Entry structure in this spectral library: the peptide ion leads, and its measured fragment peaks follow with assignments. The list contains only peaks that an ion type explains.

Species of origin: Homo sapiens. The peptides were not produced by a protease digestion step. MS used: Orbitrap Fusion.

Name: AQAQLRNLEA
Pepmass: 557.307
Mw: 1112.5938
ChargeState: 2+
mz: [84.04,86.10,102.06,183.08,200.10,201.09,271.14,448.26,504.27,548.80,602.33,715.42,782.43,825.46,843.48,895.52,914.51,1024.56,1025.55,1113.61]
intensity: [0.02,0.06,0.01,0.04,0.08,0.02,0.01,0.02,0.02,0.02,0.02,0.05,0.02,0.03,0.07,0.09,0.23,0.19,0.02,1.00]
label: ["E-H2O immonium","L/I immonium","E immonium","b(2)-NH3","b(2)","y(2)-H2O","b(3)","b(8)^2+","b(9)-NH3^2+","p-NH3^2+","y(5)","y(6)","b(7)","y(7)-H2O","y(7)","b(8)","y(8)","b(9)","y(9)-NH3","p"]
Confidence in the match: very high, 99%

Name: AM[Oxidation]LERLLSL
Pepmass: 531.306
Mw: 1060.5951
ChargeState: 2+
mz: [86.10,132.10,155.08,201.12,219.08,219.14,399.24,422.24,522.30,553.31,601.41,617.31,712.44,730.40,730.45,843.54,930.52,1061.61]
intensity: [0.18,0.04,0.03,0.01,0.04,0.14,0.02,0.02,0.02,0.02,0.02,0.02,0.02,0.03,0.06,0.23,0.17,1.00]
label: ["L/I immonium","y(1)","b(2)-CH4SO","y(2)-H2O","b(2)","y(2)","internal-LER","b(7)^2+","p-H2O^2+","b(5)-CH4SO","y(5)","b(5)","y(6)-H2O","b(6)","y(6)","y(7)","b(8)","p"]
Confidence in the match: very high, 99%

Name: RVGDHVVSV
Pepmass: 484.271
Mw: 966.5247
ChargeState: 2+
mz: [110.07,187.11,205.12,411.20,428.23,537.29,565.28,636.36,664.35,735.43,763.42,832.44,850.45,967.53]
intensity: [0.06,0.01,0.03,0.02,0.18,0.07,0.32,0.06,0.17,0.03,0.12,0.02,0.05,1.00]
label: ["H immonium","y(2)-H2O","y(2)","b(4)-NH3","b(4)","a(5)","b(5)","a(6)","b(6)","a(7)","b(7)","b(8)-H2O","b(8)","p"]
Confidence in the match: very high, 99%

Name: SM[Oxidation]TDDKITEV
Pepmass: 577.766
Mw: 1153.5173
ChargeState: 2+
mz: [84.08,86.10,118.09,229.12,235.07,247.13,348.18,445.70,460.20,545.76,694.27,704.38,807.36,890.39,902.44,908.40,920.45,1019.43,1037.44,1154.52]
intensity: [0.02,0.03,0.03,0.05,0.04,0.02,0.02,0.02,0.03,0.02,0.02,0.02,0.04,0.02,0.02,0.08,0.11,0.06,0.18,1.00]
label: ["K-NH3 immonium","L/I immonium","y(1)","y(2)-H2O","b(2)","y(2)","y(3)","b(8)-H2O^2+","internal-TDDK","p-CH4SO^2+","b(6)","y(6)","b(7)","b(8)-H2O","y(8)-H2O","b(8)","y(8)","b(9)-H2O","b(9)","p"]
Confidence in the match: very high, 99%

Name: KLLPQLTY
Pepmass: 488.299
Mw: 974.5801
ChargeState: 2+
mz: [84.04,84.08,86.10,101.07,136.08,182.08,215.14,224.18,226.12,242.19,265.12,283.13,327.28,337.26,338.24,339.20,355.27,396.21,440.25,552.39,580.38,603.31,621.33,665.47,693.47,734.41,766.52,776.50,794.51,975.59]
intensity: [0.05,0.32,0.29,0.04,0.22,0.53,0.05,0.04,0.39,0.06,0.04,0.34,0.06,0.16,0.05,0.22,0.66,0.04,0.11,0.03,0.38,0.09,0.89,0.04,0.70,0.10,0.04,0.16,1.00,0.19]
label: ["Q-NH3 immonium","K-NH3 immonium","L/I immonium","Q immonium","Y immonium","y(1)","internal-LT","b(2)-H2O","internal-PQ","b(2)","y(2)-H2O","y(2)","a(3)","b(3)-H2O","b(3)-NH3","internal-LPQ","b(3)","y(3)","internal-PQLT","a(5)","b(5)","y(5)-H2O","y(5)","a(6)","b(6)","y(6)","a(7)","b(7)-H2O","b(7)","p"]
Confidence in the match: very high, 99%